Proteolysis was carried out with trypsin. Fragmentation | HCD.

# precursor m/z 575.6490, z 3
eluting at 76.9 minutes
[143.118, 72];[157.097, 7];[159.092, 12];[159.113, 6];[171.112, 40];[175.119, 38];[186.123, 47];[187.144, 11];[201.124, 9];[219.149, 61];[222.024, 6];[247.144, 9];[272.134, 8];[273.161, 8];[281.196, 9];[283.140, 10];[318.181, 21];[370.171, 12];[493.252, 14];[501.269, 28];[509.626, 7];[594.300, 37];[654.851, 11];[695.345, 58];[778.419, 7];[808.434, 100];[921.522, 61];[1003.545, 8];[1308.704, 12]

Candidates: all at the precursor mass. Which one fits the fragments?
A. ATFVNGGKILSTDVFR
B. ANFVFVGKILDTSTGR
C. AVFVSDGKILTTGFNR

C, that is, AVFVSDGKILTTGFNR.

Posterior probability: 0.99
Peak labels:
m/z 143.118: a2
m/z 171.112: b2
m/z 175.119: y1
m/z 186.123: int GK
m/z 219.149: int VF-28
m/z 247.144: int VF
m/z 272.134: y2-17
m/z 318.181: b3
m/z 493.252: y4
m/z 594.300: y5
m/z 654.851: y12^2
m/z 695.345: y6
m/z 808.434: y7
m/z 921.522: y8
m/z 1308.704: y12